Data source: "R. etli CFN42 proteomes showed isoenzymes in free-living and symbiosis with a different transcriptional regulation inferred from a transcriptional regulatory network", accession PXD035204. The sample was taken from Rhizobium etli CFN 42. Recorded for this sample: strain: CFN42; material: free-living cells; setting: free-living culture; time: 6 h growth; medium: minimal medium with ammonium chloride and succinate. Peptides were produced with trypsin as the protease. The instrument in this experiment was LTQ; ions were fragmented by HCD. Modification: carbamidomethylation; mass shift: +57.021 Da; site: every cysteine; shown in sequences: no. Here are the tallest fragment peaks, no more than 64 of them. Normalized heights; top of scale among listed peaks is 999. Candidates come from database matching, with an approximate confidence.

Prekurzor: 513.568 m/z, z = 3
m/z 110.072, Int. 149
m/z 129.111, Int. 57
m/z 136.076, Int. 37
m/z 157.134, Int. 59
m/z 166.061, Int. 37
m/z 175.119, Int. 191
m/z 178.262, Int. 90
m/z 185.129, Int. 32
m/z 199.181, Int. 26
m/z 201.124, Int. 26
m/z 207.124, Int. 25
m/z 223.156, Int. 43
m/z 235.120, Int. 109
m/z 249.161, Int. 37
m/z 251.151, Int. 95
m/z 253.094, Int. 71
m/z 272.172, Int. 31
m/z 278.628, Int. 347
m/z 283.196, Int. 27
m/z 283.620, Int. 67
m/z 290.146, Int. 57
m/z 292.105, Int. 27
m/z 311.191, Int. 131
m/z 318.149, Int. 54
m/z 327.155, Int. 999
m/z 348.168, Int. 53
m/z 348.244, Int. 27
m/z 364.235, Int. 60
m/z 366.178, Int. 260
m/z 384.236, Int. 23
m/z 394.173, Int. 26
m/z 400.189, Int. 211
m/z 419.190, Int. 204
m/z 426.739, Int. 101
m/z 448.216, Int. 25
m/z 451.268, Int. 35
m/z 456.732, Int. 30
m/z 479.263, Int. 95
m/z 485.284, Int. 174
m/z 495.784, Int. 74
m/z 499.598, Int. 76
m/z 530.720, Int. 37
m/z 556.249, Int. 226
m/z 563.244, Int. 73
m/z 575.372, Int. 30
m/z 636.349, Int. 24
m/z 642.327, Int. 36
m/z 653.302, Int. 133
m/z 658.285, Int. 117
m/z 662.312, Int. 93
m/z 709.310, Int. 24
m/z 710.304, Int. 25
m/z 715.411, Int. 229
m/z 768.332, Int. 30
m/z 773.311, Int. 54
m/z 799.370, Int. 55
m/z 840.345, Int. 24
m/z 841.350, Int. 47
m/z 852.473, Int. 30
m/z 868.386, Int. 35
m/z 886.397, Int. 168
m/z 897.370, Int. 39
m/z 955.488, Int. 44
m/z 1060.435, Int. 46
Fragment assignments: 175.119 -> y(1), 290.146 -> y(2), 419.190 -> y(3), 556.249 -> y(4), 278.628 -> y(4)²⁺, 653.302 -> y(5), 327.155 -> y(5)²⁺, 768.332 -> y(6), 897.370 -> y(7), 1060.435 -> y(8), 530.720 -> y(8)²⁺, 366.178 -> b(3), 479.263 -> b(4), 642.327 -> b(5), 886.397 -> b(7), 318.149 -> y(5)-H2O²⁺, 348.168 -> b(3)-H2O, 868.386 -> b(7)-H2O, 201.124 -> a(2), 451.268 -> a(4), 207.124 -> int(PH-CO), 223.156 -> int(HL-CO), 235.120 -> int(PH), 251.151 -> int(HL), 253.094 -> int(DH), 110.072 -> imm H, 136.076 -> imm Y
Peptide: IDHLYQ[Deamidated]DPHEDR
Probability: 0.99
Close rivals: none
Mods: deamidation on Q6; Formula: C66H95N19O24; Calculated monoisotopic mass: 1537.6797 Da; Bond coverage: 9 of 11; Taxon: Rhizobium etli; Order not fixed by the main ion series: I1-H3